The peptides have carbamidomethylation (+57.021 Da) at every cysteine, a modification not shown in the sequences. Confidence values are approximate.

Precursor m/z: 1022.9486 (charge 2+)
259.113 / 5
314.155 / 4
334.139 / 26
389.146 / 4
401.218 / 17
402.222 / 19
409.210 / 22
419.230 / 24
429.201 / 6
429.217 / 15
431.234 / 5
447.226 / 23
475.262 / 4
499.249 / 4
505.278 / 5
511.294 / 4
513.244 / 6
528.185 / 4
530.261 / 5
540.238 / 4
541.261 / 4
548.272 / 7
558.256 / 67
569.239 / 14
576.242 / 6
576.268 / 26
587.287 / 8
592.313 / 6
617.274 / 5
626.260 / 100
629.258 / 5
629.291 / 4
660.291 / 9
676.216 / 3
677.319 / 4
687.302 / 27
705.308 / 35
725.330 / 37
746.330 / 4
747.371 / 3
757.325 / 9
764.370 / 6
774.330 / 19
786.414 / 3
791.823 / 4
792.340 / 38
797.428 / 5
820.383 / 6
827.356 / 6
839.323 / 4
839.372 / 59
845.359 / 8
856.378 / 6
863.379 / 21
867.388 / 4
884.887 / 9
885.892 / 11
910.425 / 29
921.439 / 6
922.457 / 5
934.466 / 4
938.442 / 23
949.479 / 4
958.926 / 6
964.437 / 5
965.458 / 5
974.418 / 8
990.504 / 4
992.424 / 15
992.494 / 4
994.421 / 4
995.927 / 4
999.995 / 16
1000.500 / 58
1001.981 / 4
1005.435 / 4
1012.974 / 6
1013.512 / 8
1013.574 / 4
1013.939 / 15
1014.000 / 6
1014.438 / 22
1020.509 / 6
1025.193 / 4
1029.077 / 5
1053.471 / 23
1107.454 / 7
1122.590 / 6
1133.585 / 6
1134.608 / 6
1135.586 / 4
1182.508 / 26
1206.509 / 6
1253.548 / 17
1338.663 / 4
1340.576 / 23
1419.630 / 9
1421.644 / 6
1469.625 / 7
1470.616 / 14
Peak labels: 259.11 -> b2-H2O | 334.14 -> b3 | 409.21 -> y3 | 419.23 -> a4 | 429.20 -> internal GLEE | 429.22 -> b4-H2O | 447.23 -> b4 | 548.27 -> a5 | 558.26 -> b5-H2O | 569.24 -> y4 | 576.27 -> b5 | 626.26 -> y5 | 677.32 -> a6 | 687.30 -> b6-H2O | 705.31 -> b6 | 725.33 -> y6 | 774.33 -> b7-H2O | 792.34 -> b7 | 839.37 -> y7 | 845.36 -> b8-H2O | 856.38 -> y15^2 | 863.38 -> b8 | 884.89 -> y16^2 | 938.44 -> y8 | 974.42 -> b9-H2O | 992.42 -> b9 | 1013.94 -> precursor-H2O^2 | 1014.44 -> precursor-NH3^2 | 1053.47 -> y9 | 1107.45 -> b10 | 1182.51 -> y10 | 1206.51 -> b11 | 1253.55 -> y11 | 1340.58 -> y12 | 1419.63 -> b13 | 1469.63 -> y13
Possible identities:
1. EFGLEESAEDVNVGCFDK: 0.99
Mods: only the fixed ones
Calculated monoisotopic mass: 2043.8732 Da
Matched intensity: 64%
Bond coverage: 14 of 17
Observed mass: 2043.883 Da
Residues whose order the peaks leave open: E1-F2, F16-K18

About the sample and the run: The specimen is from Adineta vaga. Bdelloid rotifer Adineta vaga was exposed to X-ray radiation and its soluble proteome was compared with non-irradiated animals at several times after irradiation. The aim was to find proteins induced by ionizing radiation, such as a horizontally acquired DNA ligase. Experimental condition: material: whole animal soluble protein extract. Cleaved with trypsin. Acquisition instrument: timsTOF Pro.